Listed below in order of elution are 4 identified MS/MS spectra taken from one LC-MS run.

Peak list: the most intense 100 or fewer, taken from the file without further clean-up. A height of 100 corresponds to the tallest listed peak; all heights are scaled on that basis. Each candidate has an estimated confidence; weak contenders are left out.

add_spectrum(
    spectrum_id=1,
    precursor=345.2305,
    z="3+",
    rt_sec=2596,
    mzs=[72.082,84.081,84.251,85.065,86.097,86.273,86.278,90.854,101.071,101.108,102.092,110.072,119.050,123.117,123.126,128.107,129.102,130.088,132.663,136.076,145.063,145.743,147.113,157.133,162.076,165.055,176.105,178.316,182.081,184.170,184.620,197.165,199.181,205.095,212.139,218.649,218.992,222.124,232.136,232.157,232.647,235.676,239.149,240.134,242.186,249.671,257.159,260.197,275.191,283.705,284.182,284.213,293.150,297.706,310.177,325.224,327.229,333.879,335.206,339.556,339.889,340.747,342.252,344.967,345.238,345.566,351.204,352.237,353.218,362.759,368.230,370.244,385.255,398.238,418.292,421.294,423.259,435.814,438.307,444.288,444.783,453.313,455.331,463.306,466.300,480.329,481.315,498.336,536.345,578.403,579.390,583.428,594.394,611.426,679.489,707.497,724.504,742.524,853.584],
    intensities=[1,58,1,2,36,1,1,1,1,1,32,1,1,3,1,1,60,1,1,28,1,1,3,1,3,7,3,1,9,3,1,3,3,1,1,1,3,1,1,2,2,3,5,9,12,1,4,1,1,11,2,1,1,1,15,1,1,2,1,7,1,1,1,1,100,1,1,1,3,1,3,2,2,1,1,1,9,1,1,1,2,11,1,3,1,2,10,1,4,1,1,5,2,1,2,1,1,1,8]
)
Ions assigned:
- 182.081: y1 +Y
- 310.177: y2 +K
- 423.259: y3 +L
- 536.345: y4 +I
- 325.224: y5++ +L
- 257.159: b2 +KQ
- 385.255: b3 +K
- 498.336: b4 +L
- 249.671: b4++
- 611.426: b5 +I
- 724.504: b6 +L
- 362.759: b6++
- 293.150: y2-NH3
- 444.783: y7-NH3++
- 239.149: b2-H2O
- 240.134: b2-NH3
- 368.230: b3-NH3
- 184.620: b3-NH3++
- 480.329: b4-H2O
- 481.315: b4-NH3
- 594.394: b5-NH3
- 297.706: b5-NH3++
- 418.292: b7-NH3++
- 101.108: a1
- 583.428: a5
- 339.556: parent-NH3+++
- 370.244: int QKL
- 84.081: immonium K-NH3
- 86.097: immonium L/I
- 101.071: immonium Q
- 136.076: immonium Y
- 339.889: parent-NH3+++ iso1
Candidate peptides:
* KQKLILKY, 0.99
Mods: none
Formula: C50H88N12O11
Error: +0.1 ppm

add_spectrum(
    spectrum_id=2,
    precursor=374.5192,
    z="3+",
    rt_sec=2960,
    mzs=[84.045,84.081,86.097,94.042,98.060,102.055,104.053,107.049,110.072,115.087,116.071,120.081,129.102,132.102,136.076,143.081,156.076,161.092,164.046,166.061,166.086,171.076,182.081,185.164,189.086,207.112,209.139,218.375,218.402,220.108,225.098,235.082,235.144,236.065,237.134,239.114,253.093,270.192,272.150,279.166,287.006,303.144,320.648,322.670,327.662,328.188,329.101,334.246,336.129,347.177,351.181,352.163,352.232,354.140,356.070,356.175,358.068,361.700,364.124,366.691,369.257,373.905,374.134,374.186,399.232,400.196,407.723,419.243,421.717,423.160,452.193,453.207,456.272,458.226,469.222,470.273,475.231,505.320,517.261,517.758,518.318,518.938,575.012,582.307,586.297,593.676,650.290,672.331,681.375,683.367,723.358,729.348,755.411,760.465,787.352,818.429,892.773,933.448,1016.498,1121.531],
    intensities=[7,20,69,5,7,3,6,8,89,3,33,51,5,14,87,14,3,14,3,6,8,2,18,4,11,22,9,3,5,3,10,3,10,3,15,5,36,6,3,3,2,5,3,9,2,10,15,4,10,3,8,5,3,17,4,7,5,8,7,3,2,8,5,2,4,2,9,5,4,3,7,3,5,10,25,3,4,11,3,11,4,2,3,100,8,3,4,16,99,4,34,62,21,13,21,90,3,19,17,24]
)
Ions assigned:
- 182.081: y1 +Y
- 469.222: y3 +RM
- 582.307: y4 +I
- 681.375: y5 +V
- 818.429: y6 +H
- 517.758: y8++ +TD
- 189.086: b2 +ST
- 452.193: y3-NH3
- 458.226: y7-H2O++
- 1016.498: y8-H2O
- 171.076: b2-H2O
- 423.160: b4-H2O
- 161.092: a2
- 209.139: int HV-CO
- 225.098: int DH-CO
- 237.134: int HV
- 253.093: int DH
- 270.192: int IR
- 336.129: int TDH-H2O
- 352.163: int DHV
- 354.140: int TDH
- 453.207: int TDHV
- 86.097: immonium L/I
- 104.053: immonium M
- 110.072: immonium H
- 136.076: immonium Y
Candidate peptides:
* STDHVIRMY, 0.99
Mods: none
Formula: C48H76N14O15S
Error: +2.0 ppm

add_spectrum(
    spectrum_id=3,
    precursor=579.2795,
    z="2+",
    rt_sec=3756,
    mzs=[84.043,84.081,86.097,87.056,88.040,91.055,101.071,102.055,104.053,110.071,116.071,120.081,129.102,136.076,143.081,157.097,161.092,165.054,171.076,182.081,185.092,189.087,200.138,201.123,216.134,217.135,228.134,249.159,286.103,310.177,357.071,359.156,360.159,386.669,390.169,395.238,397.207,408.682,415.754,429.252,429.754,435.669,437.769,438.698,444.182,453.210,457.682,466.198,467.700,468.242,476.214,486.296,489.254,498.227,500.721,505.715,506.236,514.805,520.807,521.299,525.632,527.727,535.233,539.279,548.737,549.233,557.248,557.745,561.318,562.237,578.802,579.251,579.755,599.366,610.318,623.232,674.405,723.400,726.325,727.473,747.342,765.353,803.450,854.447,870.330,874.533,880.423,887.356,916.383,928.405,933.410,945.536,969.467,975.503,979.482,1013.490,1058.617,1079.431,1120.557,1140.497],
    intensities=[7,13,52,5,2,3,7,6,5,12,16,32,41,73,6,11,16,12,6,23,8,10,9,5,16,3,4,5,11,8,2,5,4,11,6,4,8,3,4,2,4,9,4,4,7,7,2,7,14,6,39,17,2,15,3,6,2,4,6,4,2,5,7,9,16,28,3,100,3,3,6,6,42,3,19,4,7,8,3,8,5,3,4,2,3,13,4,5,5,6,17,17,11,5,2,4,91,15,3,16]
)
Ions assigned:
- 182.081: y1 +Y
- 310.177: y2 +K
- 397.207: y3 +S
- 468.242: y4 +A
- 539.279: y5 +A
- 610.318: y6 +A
- 723.400: y7 +L
- 854.447: y8 +M
- 969.467: y9 +D
- 189.087: b2 +TS
- 171.076: b2-H2O
- 286.103: b3-H2O
- 161.092: a2
- 360.159: int DML
- 84.081: immonium K-NH3
- 86.097: immonium L/I
- 88.040: immonium D
- 104.053: immonium M
- 136.076: immonium Y
Candidate peptides:
* TSDMLAAASKY, 0.99
Mods: none
Formula: C49H80N12O18S
Error: +0.9 ppm

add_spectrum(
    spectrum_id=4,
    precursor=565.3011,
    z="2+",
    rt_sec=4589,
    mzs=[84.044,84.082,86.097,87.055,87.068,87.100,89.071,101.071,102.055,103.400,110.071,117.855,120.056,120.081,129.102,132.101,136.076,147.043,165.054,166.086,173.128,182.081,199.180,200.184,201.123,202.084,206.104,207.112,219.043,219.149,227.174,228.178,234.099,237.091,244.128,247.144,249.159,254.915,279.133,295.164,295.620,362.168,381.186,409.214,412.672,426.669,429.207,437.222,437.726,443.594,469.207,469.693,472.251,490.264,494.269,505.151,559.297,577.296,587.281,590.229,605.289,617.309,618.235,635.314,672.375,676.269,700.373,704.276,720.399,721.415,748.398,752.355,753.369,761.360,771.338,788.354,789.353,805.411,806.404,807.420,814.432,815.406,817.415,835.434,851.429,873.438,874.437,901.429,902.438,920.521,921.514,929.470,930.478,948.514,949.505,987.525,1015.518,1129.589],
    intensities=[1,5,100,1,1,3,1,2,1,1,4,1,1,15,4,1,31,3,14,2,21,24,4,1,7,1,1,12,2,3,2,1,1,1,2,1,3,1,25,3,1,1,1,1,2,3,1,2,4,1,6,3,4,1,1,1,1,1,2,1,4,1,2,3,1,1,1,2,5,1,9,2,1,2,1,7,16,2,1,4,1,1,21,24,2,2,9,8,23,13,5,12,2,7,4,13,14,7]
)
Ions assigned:
- 182.081: y1 +Y
- 295.164: y2 +L
- 929.470: y7
- 201.123: b2 +TV
- 472.251: b4 +DR
- 635.314: b5 +Y
- 748.398: b6 +L
- 835.434: b7 +S
- 948.514: b8 +L
- 617.309: b5-H2O
- 817.415: b7-H2O
- 409.214: b7-H2O++
- 173.128: a2
- 720.399: a6
- 920.521: a8
- 1129.589: parent
- 86.097: immonium L/I
- 136.076: immonium Y
- 87.100: immonium L/I iso1
- 930.478: y7 iso1
Candidate peptides:
* TVDRYLSLY, 0.99
Mods: none
Formula: C52H80N12O16
Error: +5.4 ppm

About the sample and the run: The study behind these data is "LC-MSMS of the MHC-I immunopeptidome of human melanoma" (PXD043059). The sample analysed here came from Homo sapiens. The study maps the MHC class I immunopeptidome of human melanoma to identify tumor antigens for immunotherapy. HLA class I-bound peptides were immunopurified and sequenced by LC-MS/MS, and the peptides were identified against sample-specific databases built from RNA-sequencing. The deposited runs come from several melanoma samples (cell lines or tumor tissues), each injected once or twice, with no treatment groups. Conditions of this sample: extract: MHC class I immunoprecipitated peptides. Digestion protocol: none (no protease). Analysis was carried out on orbitrap.